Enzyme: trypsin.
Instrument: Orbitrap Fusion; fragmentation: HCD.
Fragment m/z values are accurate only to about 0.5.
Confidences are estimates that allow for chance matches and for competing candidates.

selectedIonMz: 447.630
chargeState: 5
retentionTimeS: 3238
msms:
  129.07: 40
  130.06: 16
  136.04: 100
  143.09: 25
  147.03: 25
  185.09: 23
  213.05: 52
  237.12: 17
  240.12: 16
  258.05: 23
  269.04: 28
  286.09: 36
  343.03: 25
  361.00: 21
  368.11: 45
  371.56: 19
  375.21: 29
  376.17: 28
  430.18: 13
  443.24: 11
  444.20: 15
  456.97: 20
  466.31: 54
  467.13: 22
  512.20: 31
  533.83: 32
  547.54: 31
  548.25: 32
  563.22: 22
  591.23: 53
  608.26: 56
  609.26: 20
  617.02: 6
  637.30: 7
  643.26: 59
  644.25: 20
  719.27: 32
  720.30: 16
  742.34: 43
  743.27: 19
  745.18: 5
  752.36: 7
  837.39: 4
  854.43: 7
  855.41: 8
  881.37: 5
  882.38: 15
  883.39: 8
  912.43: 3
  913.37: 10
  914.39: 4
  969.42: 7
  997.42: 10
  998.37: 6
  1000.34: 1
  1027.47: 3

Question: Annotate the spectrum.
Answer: a1 or y1-18 129.07; imm. Y 136.04; y1 147.03; y2-18 258.05; b3 343.03; y6(2+) 371.56; y3 375.21; b4 444.20; b8(2+) 466.31; y4 512.20; b9(2+) 548.25; a5 563.22; b5 591.23; y5 643.26; y5+i 644.25; b6 719.27; b6+i 720.30; y6 742.34; y6+i 743.27; y7-18 837.39; y7 855.41; y8 912.43; b8-18 913.37; y9 1027.47

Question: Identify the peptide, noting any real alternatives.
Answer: RDATFKPDYLDGLVMHVEK
Match confidence: 0.99
Close rivals: none